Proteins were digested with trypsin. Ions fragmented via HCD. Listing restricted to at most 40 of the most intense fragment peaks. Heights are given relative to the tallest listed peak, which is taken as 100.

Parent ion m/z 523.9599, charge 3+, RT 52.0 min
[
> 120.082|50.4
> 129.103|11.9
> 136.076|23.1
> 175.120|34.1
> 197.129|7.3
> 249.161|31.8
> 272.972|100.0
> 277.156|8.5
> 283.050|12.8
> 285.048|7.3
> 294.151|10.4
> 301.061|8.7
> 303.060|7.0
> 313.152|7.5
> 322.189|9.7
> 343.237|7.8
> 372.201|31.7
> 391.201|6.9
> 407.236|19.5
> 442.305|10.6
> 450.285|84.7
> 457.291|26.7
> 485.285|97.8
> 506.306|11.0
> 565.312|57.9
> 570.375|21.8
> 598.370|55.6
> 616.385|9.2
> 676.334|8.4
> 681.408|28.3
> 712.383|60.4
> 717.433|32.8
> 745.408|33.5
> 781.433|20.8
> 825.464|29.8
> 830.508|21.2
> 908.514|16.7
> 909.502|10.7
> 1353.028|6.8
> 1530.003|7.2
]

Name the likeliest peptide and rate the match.
1. RSQLLM[+15.9949]LFDKFR (high, 99%)

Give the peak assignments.
imm F at 120.082 | y1 at 175.120 | y2 at 322.189 | b3 at 372.201 | internal FDK at 391.201 | y3 at 450.285 | a4 at 457.291 | b4 at 485.285 | y4 at 565.312 | a5 at 570.375 | b5 at 598.370 | b6-64 at 681.408 | y5 at 712.383 | b6 at 745.408 | y6 at 825.464

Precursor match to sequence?
Compared with the calculated m/z (523.9572), the error amounts to +5.2 ppm.